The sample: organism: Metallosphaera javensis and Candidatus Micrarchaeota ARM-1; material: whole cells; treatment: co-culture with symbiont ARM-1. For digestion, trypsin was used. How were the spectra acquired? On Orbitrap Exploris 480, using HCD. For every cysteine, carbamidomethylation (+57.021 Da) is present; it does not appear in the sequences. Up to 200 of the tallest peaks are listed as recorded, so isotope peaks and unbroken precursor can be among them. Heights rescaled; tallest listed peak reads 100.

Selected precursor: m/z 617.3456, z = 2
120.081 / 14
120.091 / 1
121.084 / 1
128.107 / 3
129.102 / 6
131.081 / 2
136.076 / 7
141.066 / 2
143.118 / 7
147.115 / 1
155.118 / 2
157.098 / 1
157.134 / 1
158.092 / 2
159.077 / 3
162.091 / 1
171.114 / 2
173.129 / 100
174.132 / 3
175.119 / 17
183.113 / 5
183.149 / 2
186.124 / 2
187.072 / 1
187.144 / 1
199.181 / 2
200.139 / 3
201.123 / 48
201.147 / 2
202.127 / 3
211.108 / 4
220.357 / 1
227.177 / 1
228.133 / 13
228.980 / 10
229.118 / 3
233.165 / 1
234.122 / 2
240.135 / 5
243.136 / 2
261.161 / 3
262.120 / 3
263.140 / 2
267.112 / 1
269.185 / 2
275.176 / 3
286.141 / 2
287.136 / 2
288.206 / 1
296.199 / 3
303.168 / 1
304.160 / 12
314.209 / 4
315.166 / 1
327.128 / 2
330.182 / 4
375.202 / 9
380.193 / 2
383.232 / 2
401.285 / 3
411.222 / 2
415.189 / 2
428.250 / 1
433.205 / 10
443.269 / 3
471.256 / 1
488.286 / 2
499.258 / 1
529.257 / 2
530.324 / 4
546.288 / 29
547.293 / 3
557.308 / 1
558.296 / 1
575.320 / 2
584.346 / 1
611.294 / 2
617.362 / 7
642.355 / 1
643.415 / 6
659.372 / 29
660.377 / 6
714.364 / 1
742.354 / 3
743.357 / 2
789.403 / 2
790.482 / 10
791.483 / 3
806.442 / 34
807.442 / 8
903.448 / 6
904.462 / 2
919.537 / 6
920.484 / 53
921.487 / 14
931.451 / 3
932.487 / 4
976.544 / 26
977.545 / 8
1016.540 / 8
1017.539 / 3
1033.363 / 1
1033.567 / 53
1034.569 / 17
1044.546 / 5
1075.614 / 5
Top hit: SILNFLLEER - 0.99
Elemental formula: C56H92N14O17; Share of listed intensity explained: 72%; Bond coverage: 8 of 9; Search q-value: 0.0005; Measured neutral mass: 1232.677 Da
Fragment assignments:
ion	m/z
y1	175.119
y2	304.160
y3	433.205
y4	546.288
y5	659.372
y6	806.442
y7	920.484
y8	1033.567
b2	201.123
b3	314.209
b4	428.250
b5	575.320
y1-17	158.092
y2-17	287.136
y3-18	415.189
y4-17	529.257
y8-17	1016.540
b2-18	183.113
b3-18	296.199
b4-17	411.222
b5-18	557.308
b5-17	558.296
a2	173.129
internal IL-28	199.181
internal LN-28	200.139
internal IL	227.177
internal LN	228.133
internal FL-28	233.165
internal NF-28	234.122
internal LE	243.136
internal FL	261.161
internal NF	262.120
internal LNF	375.202
internal ILNF	488.286
imm. F	120.081
imm. F iso1	121.084
a2 iso1	174.132
b2 iso1	202.127
y4 iso1	547.293
y5 iso1	660.377
y6 iso1	807.442
y7 iso1	921.487
y8-17 iso1	1017.539
y8 iso1	1034.569